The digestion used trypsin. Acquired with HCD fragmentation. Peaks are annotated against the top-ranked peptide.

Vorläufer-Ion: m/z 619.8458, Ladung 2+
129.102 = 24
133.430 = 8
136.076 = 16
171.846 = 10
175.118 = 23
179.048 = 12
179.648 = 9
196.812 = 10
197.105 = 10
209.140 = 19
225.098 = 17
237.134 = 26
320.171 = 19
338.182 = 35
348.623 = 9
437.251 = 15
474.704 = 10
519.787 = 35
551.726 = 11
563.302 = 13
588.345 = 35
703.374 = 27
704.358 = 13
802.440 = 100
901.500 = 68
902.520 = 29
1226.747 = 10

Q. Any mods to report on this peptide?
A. Negative.

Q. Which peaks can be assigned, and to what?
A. 175.12 (y1 +R); 588.35 (y5); 703.37 (y6 +D); 802.44 (y7 +V); 901.50 (y8 +V); 519.79 (y9++ +H); 563.30 (y10++ +S); 338.18 (b3 +ISH); 437.25 (b4 +V); 320.17 (b3-H2O); 197.11 (int SH-CO); 209.14 (int HV-CO); 225.10 (int SH); 237.13 (int HV)

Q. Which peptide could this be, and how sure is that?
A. ISHVVDINSVR [99%]

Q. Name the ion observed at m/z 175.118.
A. m/z 175.118 = y1; the last residue (R), charge 1+.